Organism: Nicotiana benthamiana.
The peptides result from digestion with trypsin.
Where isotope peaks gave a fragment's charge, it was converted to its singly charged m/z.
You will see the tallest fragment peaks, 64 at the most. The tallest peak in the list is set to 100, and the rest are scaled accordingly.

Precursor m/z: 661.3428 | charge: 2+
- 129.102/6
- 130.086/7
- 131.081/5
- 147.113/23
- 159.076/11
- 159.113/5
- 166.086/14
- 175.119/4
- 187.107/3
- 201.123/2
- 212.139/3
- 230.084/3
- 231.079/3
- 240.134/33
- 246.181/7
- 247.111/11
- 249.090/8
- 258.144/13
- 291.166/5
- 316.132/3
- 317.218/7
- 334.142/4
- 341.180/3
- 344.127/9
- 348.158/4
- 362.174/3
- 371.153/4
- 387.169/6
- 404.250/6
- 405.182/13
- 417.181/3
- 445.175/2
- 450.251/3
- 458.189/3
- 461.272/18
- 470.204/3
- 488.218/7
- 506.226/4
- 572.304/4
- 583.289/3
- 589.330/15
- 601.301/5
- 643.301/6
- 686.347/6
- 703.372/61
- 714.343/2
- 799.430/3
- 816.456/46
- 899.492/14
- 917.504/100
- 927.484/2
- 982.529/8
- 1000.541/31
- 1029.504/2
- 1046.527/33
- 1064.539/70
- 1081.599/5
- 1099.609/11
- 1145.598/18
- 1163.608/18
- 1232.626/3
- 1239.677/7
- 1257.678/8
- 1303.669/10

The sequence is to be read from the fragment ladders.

The uncharged mass of the precursor at m/z 661.3428 (2+) is 1320.671 Da.

For the y series, read from the C-terminus and start from water plus a proton (19.018):
y1 147.113: +128.095 = K
y2 246.181: +99.068 = V
y3 317.218: +71.037 = A
y4 404.250: +87.032 = S
y5 461.272: +57.022 = G
y6 589.330: +128.058 = Q
y7 703.372: +114.042 = N
y8 816.456: +113.084 = L/I
y9 917.504: +101.048 = T
y10 1064.539: +147.035 = M(+15.99)
y11 1163.608: +99.069 = V
What remains between the final y ion and the whole peptide (MH+)? 158.07 = a mass that would fit A + S, or G + T

Reading from the N-terminal end, the b series starts at a proton (1.007):
b2 159.076: +158.069 = a mass that would fit A + S, or G + T
b3 258.144: +99.068 = V
b4 405.182: +147.038 = M(+15.99)
b5 506.226: +101.044 = T

So far the sequence reads <gap 158.069>VM[Oxidation]TLNQGSAVK, with masses in place of the unread parts. I and L are not distinguished.

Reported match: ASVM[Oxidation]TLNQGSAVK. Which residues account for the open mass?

AS weighs 158.069, for the gap of 158.069.
Peptide mass: 1320.671 Da (calculated).

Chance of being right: 0.99
What each peak is:
y1-H2O 129.102
y1-NH3 130.086
a2 131.081
y1 147.113
b2 159.076
internal SV-CO 159.113
internal SV 187.107
internal M[Oxidation]T-H2O 231.079
b3-H2O 240.134
y2 246.181
internal VM[Oxidation] 247.111
internal M[Oxidation]T 249.090
b3 258.144
internal SVM[Oxidation]-H2O 316.132
y3 317.218
internal SVM[Oxidation] 334.142
b4-CH4SO 341.180
internal VM[Oxidation]T 348.158
internal M[Oxidation]TL 362.174
b4-H2O 387.169
y4 404.250
b4 405.182
y9-H2O²⁺ 450.251
y5 461.272
b5-H2O 488.218
b5 506.226
y6-NH3 572.304
y6 589.330
b6-H2O 601.301
y7-NH3 686.347
y7 703.372
y8-NH3 799.430
y8 816.456
y9-H2O 899.492
y9 917.504
y10-CH4SO 1000.541
y10-H2O 1046.527
y10 1064.539
y11-CH4SO 1099.609
y11-H2O 1145.598
y11 1163.608
y12-H2O 1232.626